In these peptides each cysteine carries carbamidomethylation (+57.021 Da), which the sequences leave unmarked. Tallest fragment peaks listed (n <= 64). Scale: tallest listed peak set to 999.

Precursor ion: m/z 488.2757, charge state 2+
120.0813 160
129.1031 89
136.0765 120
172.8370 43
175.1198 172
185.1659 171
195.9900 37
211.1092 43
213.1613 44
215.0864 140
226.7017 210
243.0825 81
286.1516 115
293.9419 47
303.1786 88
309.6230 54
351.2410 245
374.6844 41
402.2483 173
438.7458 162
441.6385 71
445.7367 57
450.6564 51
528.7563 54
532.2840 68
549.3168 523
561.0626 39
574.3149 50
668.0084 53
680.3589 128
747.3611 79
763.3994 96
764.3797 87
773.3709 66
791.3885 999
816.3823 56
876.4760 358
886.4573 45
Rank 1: VIT(-h2o)MFVQR (90%)
Mods: dehydration on T3; Molecular formula: C45H74N12O10S; Monoisotopic mass: 974.5372 Da; Error: -0.3 ppm; Explained intensity: 48%; Bonds covered: 7 of 7; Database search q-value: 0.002; Protein: X-ray repair cross-complementing protein 5 (XRCC5, P13010); Taxon: Homo sapiens; Neutral mass: 974.537 Da; Residues the ladder does not order: none
Peaks accounted for: y1 175.1198, y2 303.1786, y3 402.2483, y4 549.3168, y5 680.3589, y6 763.3994, y7 876.4760, y7++ 438.7458, b2 213.1613, b5 574.3149, y2-NH3 286.1516, y4-NH3 532.2840, a2 185.1659, T(-h2o)M internal 215.0864, imm. F 120.0813

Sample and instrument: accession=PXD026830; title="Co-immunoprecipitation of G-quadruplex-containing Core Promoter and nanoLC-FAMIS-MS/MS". Species: Homo sapiens. Experimental condition: strain: HEK293T; material: nuclear extract; extract: pull-down with biotinylated G4-containing core promoter DNA; treatment: vehicle (DMSO). The protein sample was treated with trypsin for digestion. Note that the data were acquired on Orbitrap Exploris 480 with HCD fragmentation.